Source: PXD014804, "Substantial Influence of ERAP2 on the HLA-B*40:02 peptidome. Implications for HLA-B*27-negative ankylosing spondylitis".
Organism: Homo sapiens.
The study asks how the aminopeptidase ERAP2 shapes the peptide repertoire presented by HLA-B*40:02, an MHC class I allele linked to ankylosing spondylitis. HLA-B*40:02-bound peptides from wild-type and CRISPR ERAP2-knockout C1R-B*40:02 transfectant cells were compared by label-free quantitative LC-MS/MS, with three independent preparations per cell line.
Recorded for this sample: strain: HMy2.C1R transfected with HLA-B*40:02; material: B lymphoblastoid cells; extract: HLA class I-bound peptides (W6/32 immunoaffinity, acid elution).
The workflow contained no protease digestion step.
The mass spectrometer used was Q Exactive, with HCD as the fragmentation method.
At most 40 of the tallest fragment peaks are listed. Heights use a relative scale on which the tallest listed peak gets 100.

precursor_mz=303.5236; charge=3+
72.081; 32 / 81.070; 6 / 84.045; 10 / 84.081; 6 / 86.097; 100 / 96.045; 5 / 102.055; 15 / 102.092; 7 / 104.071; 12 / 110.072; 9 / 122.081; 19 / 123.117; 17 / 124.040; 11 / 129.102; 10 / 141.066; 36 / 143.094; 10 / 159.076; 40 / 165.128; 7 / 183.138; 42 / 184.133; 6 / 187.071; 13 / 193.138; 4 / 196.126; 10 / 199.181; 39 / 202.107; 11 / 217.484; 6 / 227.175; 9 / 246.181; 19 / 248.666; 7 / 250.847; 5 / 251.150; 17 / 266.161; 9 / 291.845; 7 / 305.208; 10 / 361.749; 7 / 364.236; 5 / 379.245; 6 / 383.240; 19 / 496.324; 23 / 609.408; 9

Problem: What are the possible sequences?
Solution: GELILHKV (prob. 99%)

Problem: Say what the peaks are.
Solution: 72.081 is imm(V), 84.045 is imm(E-H2O), 84.081 is imm(K-NH3), 86.097 is imm(L/I), 102.055 is imm(E), 110.072 is imm(H), 159.076 is a2, 187.071 is b2, 199.181 is internal LI-CO, 227.175 is internal LI, 246.181 is y2, 248.666 is y4^2, 251.150 is internal LH, 266.161 is internal HK, 305.208 is y5^2, 361.749 is y6^2, 364.236 is internal ILH, 379.245 is internal LHK, 383.240 is y3, 496.324 is y4, 609.408 is y5

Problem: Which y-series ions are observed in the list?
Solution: y2, y3, y4, y5 and y6.

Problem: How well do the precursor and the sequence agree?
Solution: theoretical_mz=303.5236; error=-0.1 ppm.

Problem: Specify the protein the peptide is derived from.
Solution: FAST kinase domain-containing protein 5, mitochondrial (FASTKD5, Q7L8L6), residues 144 to 151.